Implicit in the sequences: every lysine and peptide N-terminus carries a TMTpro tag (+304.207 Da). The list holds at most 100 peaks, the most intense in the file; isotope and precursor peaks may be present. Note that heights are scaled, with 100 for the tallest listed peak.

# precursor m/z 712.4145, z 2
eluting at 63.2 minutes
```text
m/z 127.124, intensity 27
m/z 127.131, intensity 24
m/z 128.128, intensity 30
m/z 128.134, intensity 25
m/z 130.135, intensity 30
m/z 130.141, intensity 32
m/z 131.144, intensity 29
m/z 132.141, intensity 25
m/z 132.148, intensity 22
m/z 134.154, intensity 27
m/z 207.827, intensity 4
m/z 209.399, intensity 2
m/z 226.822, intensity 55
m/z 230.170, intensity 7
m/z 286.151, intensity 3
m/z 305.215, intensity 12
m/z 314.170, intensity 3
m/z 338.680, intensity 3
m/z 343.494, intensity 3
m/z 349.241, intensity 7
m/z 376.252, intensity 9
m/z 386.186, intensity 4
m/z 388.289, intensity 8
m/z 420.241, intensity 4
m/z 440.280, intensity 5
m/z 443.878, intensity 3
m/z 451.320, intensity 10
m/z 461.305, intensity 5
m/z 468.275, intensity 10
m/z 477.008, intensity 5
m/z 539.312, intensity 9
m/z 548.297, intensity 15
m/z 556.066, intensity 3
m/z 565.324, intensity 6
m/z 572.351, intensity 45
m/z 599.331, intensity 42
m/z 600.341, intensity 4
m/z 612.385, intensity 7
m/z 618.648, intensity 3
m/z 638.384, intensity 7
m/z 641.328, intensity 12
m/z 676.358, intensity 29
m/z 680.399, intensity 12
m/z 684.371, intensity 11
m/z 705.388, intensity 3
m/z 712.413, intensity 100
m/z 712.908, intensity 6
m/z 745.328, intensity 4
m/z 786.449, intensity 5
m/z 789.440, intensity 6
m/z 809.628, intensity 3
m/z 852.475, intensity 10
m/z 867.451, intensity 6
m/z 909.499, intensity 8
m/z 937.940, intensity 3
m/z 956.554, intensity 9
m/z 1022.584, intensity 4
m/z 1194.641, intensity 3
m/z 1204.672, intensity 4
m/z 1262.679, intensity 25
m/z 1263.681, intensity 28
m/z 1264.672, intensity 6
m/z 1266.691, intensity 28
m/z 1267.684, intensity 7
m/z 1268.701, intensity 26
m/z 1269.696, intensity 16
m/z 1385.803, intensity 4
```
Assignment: YAVVDGIVQR, probability 0.99
Error: -0.8 ppm | Bonds covered: 6 of 9 | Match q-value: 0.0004 | Protein match: Cell shape-determining protein MreC (mreC, Q6MKE1) | Location: 215-224 | Organism: Bdellovibrio bacteriovorus | Order not fixed by the main ion series: V4-D5, V8-R10
Peak assignments: 127.124 = reporter, 127.131 = reporter, 128.128 = reporter, 128.134 = reporter, 130.135 = reporter, 130.141 = reporter, 131.144 = reporter, 132.141 = reporter, 132.148 = reporter, 134.154 = reporter, 286.151 = y2-NH3, 305.215 = tag ion, 314.170 = internal VVD, 440.280 = a1, 468.275 = b1, 539.312 = b2, 572.351 = y5, 638.384 = b3, 712.413 = p²⁺, 786.449 = y7, 852.475 = b5, 909.499 = b6, 956.554 = y9, 1022.584 = b7

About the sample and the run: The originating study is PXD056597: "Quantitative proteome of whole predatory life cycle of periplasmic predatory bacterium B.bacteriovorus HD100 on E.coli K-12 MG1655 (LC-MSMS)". The sample was prepared from Bdellovibrio bacteriovorus HD100. Protein cleavage by trypsin. These spectra were measured on Orbitrap Fusion Lumos.